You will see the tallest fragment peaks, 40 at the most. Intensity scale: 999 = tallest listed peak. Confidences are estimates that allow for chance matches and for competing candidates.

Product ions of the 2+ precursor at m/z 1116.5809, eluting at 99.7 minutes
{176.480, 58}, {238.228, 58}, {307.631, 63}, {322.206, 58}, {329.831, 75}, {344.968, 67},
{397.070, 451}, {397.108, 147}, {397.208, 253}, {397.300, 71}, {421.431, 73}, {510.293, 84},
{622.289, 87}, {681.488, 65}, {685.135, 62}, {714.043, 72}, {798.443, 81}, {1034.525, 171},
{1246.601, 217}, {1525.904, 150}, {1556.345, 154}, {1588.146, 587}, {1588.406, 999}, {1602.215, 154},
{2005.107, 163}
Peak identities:
622.289 → y5
1034.525 → y9
1246.601 → y11 +PD
397.208 → b4
510.293 → b5 +I
Putative peptide: (pyro)-QSVVISLLYPDIAIDEFGNR - 0.90
Precursor error: -0.1 ppm | Explained intensity: 18% | Cleavages seen: 5 of 19 | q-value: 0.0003 | Precursor neutral mass: 2231.147 Da | Residues whose order the peaks leave open: Q1-V4, S6-Y9, P10-D11, I12-D15, E16-R20

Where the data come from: Biological source: Schistosoma mansoni. Protease for the digest: trypsin. For these measurements the instrument was Q Exactive HF.